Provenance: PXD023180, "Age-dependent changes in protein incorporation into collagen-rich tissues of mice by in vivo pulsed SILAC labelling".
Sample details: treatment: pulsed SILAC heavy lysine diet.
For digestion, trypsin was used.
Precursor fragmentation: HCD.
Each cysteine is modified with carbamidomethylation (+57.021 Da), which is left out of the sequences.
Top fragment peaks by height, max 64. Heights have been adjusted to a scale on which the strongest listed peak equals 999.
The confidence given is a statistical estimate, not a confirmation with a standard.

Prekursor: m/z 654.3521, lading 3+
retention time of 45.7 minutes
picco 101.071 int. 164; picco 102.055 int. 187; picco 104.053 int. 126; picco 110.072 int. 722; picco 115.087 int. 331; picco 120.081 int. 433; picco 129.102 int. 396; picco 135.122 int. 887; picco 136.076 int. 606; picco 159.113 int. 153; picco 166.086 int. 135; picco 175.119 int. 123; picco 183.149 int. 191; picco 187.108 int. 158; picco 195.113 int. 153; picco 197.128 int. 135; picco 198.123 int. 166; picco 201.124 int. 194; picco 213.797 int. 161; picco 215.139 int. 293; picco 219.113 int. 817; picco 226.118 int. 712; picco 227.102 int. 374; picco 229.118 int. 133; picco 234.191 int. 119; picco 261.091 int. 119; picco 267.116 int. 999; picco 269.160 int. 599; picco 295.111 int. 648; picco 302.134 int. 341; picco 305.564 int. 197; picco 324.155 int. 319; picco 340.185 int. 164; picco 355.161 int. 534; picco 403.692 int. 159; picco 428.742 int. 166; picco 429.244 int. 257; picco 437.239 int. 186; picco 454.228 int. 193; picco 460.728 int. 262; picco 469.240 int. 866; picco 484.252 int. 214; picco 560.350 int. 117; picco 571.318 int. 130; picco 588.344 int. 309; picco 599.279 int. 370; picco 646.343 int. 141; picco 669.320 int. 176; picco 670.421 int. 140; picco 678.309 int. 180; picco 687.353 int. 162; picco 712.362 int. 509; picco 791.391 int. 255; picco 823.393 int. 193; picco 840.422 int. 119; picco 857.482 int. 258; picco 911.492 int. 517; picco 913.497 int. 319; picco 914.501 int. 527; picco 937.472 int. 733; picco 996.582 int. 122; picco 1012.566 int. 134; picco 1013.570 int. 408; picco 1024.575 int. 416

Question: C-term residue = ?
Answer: The residue is leucine or isoleucine (L/I).

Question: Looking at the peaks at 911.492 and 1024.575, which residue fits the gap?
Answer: Here the gap is 113.083, a match for leucine or isoleucine (L/I) with its residue mass of 113.084.

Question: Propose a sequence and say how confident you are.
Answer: K(+6)VPEQPPELPQLDSQHL
Assignment confidence: confident, 99%

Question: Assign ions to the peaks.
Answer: y2+ +HL (269.160) | y4+ +SQ (484.252) | y5+ +D (599.279) | y6+ +L (712.362) | y7+ +Q (840.422) | y8+ +P (937.472) | y8++ (469.240) | y12++ (687.353) | b2+ +K(+6)V (234.191) | b5+ +PEQ (588.344) | b8+ +PPE (911.492) | b9+ +L (1024.575) | y7-NH3+ (823.393) | y8-NH3++ (460.728) | b5-NH3+ (571.318) | a5+ (560.350) | a9+ (996.582) | int(PPE) (324.155) | int(PEL) (340.185) | int(PEQ) (355.161) | int(PPEL) (437.239) | int(VPEQ) (454.228) | int(PQLDSQ) (669.320) | int(PEQPPE) (678.309) | immonium Q (101.071) | immonium E (102.055) | immonium H (110.072)

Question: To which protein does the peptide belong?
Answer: Nucleobindin-1 (Nucb1, Q02819), residues 443 to 459.

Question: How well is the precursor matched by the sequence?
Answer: The calculated m/z is 654.3526, so the error is -0.8 ppm.

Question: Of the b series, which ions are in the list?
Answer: b2, b5, b8 and b9.

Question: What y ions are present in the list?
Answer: y2, y4, y5, y6, y7, y8 and y12.